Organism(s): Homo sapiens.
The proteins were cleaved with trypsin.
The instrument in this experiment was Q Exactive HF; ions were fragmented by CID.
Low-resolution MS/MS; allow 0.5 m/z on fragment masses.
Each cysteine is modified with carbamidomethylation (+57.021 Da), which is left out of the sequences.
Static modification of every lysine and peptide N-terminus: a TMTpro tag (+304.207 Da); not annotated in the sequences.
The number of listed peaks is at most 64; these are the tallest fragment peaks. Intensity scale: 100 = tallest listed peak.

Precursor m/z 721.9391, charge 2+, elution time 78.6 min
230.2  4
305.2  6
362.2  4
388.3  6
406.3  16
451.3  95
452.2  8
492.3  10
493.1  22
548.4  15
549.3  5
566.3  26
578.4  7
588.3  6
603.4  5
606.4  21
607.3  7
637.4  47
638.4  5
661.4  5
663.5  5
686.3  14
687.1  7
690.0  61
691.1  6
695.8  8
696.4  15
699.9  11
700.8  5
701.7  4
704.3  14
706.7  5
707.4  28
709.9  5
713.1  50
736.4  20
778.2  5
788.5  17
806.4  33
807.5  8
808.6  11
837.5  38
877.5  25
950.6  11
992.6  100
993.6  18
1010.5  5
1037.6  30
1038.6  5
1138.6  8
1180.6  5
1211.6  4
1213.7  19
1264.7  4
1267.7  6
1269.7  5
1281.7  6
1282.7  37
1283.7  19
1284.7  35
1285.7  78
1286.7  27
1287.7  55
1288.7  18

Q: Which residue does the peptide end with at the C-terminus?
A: Lysine [K].

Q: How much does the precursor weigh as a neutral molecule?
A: 1441.864 Da, the result of (m/z minus 1.00728) times 2.

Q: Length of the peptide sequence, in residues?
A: Residues: 8.

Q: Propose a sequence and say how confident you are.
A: TSLTVADK (confident, 99%)

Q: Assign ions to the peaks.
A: {"y1": 451.3, "y2": 566.3, "y3": 637.4, "y4": 736.4, "y5": 837.5, "y6": 950.6, "y7": 1037.6, "b1": 406.3, "b3": 606.4, "b4": 707.4, "b5": 806.4, "b6": 877.5, "b7": 992.6, "y2-H2O": 548.4, "b3-H2O": 588.3, "b5-H2O": 788.5, "a3": 578.4, "parent-H2O++": 713.1, "y1 iso1": 452.2, "b3 iso1": 607.3, "y3 iso1": 638.4, "b5 iso1": 807.5, "b7 iso1": 993.6, "y7 iso1": 1038.6}

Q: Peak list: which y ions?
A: y1, y2, y3, y4, y5, y6 and y7.

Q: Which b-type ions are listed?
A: b1, b3, b4, b5, b6 and b7.

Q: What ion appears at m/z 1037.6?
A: m/z 1037.6 is y7: the last 7 residues (SLTVADK), charge 1+.